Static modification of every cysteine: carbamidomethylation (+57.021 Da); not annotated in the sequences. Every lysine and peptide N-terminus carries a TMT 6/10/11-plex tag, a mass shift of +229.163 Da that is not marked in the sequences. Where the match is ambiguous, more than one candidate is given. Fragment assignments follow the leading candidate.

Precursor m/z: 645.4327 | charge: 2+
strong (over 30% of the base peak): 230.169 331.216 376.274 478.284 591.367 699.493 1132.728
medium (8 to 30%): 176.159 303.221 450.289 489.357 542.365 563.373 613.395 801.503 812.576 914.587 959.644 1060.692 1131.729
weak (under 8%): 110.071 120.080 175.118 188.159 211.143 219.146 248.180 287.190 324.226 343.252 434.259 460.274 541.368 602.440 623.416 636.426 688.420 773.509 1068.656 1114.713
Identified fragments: 699.493 y4, 230.169 tag ion, 478.284 b2, 591.367 b3, 376.274 y1, 331.216 b1, 489.357 y2, 563.373 a3, 801.503 b5, 812.576 y5, 450.289 a2, 959.644 y6, 914.587 b6, 303.221 a1, 211.143 internal LP, 636.426 precursor-H2O++, 460.274 b2-H2O, 602.440 y3, 120.080 Imm-F, 773.509 a5, 688.420 b4, 324.226 internal LPL
Candidate: TFLPLIK - fairly confident, 85%; or TFLPILK - doubtful, 5%; or TFLPLLK - doubtful, 5%
Mass alone cannot separate the I and L versions.
Modifications: only the fixed ones
Formula: C58[13C]8H110N10[15N]2O13
Calculated mass: 1288.8524 Da
Matched intensity: 77%
Precursor neutral mass: 1288.851 Da
Order not fixed by the main ion series: none

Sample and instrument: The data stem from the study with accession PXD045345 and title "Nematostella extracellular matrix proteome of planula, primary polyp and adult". Sampled organism(s): Nematostella vectensis. Experimental condition: material: decellularized mesoglea (extracellular matrix). Enzymatic digestion was performed using trypsin. MS instrument: Q Exactive.